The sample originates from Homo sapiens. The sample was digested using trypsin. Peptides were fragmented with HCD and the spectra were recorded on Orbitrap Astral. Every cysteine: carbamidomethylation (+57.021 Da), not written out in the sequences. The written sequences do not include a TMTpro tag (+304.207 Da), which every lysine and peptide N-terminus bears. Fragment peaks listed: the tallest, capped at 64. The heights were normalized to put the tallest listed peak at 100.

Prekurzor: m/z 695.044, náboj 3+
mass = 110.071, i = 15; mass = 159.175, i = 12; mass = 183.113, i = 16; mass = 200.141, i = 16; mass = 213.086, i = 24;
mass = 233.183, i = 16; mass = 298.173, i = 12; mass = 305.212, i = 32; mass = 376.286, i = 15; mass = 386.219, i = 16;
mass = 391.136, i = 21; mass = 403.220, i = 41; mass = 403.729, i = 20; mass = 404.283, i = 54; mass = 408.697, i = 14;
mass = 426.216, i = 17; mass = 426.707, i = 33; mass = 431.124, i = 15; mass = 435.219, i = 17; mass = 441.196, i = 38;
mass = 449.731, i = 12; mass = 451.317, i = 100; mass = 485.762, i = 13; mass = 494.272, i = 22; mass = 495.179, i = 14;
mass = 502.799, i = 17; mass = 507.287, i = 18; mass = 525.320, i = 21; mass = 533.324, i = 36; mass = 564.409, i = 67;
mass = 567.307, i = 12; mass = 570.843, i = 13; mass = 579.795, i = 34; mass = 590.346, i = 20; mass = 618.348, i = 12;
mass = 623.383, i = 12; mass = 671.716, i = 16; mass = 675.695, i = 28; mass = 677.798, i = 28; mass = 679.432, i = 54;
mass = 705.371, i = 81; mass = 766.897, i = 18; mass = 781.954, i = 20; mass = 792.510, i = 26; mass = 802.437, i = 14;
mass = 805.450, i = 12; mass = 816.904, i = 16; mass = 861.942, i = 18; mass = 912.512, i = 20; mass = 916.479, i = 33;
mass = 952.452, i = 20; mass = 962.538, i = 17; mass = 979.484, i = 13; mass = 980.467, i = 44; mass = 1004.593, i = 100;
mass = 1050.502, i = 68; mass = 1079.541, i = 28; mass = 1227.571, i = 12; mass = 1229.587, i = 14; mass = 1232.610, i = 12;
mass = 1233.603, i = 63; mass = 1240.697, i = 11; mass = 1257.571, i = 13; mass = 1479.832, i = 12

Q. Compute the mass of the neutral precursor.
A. The expression (m/z − 1.00728) × 3 evaluates to 2082.110 Da.

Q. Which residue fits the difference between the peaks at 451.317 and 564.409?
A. For a gap of 113.092, the match is leucine or isoleucine (L/I), with residue mass 113.084.

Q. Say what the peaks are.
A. 305.212: whole tag | 376.286: a_1 | 404.283: b_1 | 441.196: int. PDLD | 451.317: y_1 | 502.799: y_6^2+ | 533.324: b_2 | 564.409: y_2 | 590.346: b_3 | 679.432: y_3 | 705.371: b_4 | 766.897: y_11-H2O^2+ | 792.510: y_4 | 980.467: b_6 | 1004.593: y_6 | 1079.541: b_7

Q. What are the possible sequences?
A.
* VEGDM[Oxidation]QVPDLDIK [very strong]

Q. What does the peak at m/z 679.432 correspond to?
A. That peak, m/z 679.432, is y_3: the last 3 residues (DIK), charge 1+.

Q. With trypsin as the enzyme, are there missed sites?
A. Count: 0.